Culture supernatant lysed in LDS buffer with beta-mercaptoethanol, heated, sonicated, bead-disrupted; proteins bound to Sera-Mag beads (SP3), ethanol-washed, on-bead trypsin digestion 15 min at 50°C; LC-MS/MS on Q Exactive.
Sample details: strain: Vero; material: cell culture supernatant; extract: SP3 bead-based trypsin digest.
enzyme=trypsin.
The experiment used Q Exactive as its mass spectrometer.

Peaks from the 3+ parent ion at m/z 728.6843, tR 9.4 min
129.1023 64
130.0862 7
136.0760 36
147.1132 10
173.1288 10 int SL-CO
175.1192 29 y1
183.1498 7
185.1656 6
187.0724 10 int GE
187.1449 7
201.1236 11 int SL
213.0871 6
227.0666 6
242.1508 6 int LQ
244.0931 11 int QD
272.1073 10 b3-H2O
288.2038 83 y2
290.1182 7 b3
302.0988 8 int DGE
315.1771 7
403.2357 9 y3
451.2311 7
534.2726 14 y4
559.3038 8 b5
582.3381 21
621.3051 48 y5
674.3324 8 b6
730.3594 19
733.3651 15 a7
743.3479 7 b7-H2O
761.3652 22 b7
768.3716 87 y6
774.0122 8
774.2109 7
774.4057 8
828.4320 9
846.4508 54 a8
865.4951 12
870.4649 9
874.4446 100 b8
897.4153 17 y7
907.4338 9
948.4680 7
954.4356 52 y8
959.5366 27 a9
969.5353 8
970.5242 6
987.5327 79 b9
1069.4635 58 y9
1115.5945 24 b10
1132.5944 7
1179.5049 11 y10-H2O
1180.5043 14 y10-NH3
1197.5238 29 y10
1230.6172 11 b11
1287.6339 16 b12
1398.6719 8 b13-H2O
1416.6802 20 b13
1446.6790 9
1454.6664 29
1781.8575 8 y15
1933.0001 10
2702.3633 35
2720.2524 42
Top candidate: CSVIRDSLLQDGEFSMDLR (near certain, 99%)
Mods: none
Molecular formula: C91H150N26O32S2
Theoretical neutral mass: 2183.0351 Da
Intensity explained: 69%
Precursor neutral mass: 2183.031 Da
Order taken from the database: C1-V3